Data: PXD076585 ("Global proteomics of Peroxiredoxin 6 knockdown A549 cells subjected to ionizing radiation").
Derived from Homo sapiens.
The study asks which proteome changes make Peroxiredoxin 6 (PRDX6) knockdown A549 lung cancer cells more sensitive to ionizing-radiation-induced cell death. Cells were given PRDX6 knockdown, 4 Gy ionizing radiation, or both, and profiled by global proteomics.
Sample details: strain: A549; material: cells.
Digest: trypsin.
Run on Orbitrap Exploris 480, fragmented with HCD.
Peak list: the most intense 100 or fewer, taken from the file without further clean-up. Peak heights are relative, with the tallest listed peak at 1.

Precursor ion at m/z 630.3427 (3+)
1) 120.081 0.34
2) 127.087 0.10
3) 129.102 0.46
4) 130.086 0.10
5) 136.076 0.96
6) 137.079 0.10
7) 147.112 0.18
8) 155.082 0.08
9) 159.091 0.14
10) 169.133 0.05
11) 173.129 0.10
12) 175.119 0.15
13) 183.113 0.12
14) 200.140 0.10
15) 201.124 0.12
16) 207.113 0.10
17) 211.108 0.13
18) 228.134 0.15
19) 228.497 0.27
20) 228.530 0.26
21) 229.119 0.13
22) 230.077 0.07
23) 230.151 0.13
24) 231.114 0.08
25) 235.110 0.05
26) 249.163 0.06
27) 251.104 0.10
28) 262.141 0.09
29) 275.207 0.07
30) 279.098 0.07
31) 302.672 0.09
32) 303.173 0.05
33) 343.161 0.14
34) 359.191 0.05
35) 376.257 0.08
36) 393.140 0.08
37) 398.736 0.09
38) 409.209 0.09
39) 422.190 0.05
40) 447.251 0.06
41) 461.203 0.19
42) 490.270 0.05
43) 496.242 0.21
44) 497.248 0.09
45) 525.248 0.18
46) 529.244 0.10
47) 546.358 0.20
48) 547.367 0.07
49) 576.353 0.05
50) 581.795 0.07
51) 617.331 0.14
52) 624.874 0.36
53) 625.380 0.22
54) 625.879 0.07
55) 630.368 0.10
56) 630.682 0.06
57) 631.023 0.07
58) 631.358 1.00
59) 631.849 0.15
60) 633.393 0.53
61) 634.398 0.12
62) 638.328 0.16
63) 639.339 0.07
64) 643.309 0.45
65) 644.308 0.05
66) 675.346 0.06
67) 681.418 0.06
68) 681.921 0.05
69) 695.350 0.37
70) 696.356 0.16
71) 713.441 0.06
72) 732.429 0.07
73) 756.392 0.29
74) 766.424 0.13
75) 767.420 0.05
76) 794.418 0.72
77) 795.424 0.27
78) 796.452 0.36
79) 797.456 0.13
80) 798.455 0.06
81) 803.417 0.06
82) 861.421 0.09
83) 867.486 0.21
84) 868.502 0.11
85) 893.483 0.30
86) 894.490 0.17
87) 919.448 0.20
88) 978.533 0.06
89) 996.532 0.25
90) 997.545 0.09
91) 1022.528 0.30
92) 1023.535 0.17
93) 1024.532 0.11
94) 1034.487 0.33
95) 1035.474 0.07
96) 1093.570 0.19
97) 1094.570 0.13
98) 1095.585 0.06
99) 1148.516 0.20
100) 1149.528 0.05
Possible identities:
  [Gln->pyro-Glu]-QLYHLGVVEAYSGLTKK (99%)
PTMs: cyclisation to pyroglutamate on the N-terminus
Formula: C88H137N21O25
Monoisotopic mass: 1888.0094 Da
Precursor error: -1.7 ppm
Share of listed intensity explained: 50%
Bonds covered: 12 of 16
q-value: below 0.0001
Stretches of unproven order: Q1-H4, G13-L14
Peak identities: 136.076 (Imm-Y); 794.418 (b7); 633.393 (y6); 129.102 (y1-H2O); 695.350 (b6); 796.452 (y7); 1022.528 (b9); 893.483 (b8); 795.424 (b7 isotope); 996.532 (y9); 867.486 (y8); 546.358 (y5); 1093.570 (b10); 147.112 (y1); 525.248 (b4); 1023.535 (b9 isotope); 894.490 (b8 isotope); 696.356 (b6 isotope); 638.328 (b5); 797.456 (y7 isotope); 1094.570 (b10 isotope); 229.119 (int. VE); 211.108 (int. VE-H2O); 766.424 (a7); 230.151 (int. TK); 634.398 (y6 isotope); 201.124 (int. VE-CO); 1024.532 (b9 2nd isotope); 130.086 (y1-NH3); 207.113 (b2-H2O); 251.104 (int. YS); 137.079 (Imm-Y isotope); 497.248 (a4); 398.736 (y7^2+); 376.257 (y3); 275.207 (y2); 978.533 (y9-H2O); 447.251 (b8^2+); 798.455 (y7 2nd isotope); 767.420 (a7 isotope); 359.191 (int. SGLT)
Likely co-fragmented peptide: LNDYIFSFDK/2 at m/z 631.31, with 228.134 (b2); 262.141 (y2); 343.161 (b3); 409.209 (y3); 496.242 (y4); 643.309 (y5); 756.392 (y6); 919.448 (y7); 1034.487 (y8); 1148.516 (y9)